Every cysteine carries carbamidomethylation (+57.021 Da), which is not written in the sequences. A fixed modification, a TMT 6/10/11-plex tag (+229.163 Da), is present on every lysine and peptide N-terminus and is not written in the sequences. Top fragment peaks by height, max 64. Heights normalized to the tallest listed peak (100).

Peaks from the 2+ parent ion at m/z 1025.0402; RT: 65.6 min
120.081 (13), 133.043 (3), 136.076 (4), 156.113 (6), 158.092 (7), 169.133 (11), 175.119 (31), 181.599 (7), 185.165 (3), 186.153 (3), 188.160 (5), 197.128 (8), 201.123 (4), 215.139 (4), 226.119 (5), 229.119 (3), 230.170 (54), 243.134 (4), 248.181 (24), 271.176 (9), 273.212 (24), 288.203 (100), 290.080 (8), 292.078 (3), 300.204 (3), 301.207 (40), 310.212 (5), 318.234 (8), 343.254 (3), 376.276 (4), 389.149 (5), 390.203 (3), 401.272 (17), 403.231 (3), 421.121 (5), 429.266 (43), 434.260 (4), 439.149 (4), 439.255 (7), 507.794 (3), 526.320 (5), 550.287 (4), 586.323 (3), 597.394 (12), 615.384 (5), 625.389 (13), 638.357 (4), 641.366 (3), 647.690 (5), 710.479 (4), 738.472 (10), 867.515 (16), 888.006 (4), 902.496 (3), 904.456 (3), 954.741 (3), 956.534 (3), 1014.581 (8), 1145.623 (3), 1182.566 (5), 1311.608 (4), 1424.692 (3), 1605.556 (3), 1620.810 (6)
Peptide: AQPVIEFMCEVLDIR
Match confidence: confident, 99%
Mods: only the fixed ones
Chemical formula: C88[13C]4H150N21[15N]O26S2
Share of listed intensity explained: 83%
Backbone bonds with an ion: 12 of 14
Protein match: Protein argonaute-1 (Ago1, A0A8I5Y871)
Residues: 236-250
Neutral mass: 2048.066 Da
Assigned peaks: 120.08: imm. F, 133.04: imm. C(cam), 158.09: y1-NH3, 169.13: int PV-CO, 175.12: y1, 197.13: int PV, 201.12: int EV-CO, 215.14: int IE-CO, 226.12: int QP, 229.12: int EV, 230.17: cleaved tag, 243.13: int IE, 271.18: y2-NH3, 273.21: a1, 288.20: y2, 290.08: int CE, 292.08: int MC, 301.21: b1, 310.21: int PVI, 389.15: int CEV, 390.20: int IEF, 401.27: a2, 403.23: y3, 421.12: int MCE, 429.27: b2, 439.15: int FMC, 439.26: int PVIE, 526.32: b3, 586.32: int PVIEF, 597.39: a4, 615.38: y5, 625.39: b4, 710.48: a5, 738.47: b5, 867.52: b6, 904.46: y7, 1014.58: b7, 1145.62: b8, 1182.57: y9, 1311.61: y10, 1424.69: y11, 1620.81: y13

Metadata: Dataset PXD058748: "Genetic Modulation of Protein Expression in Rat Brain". Species sampled: Rattus norvegicus. Recorded for this sample: material: whole brain. enzyme=trypsin. Recorded with HCD fragmentation (instrument: Orbitrap Fusion).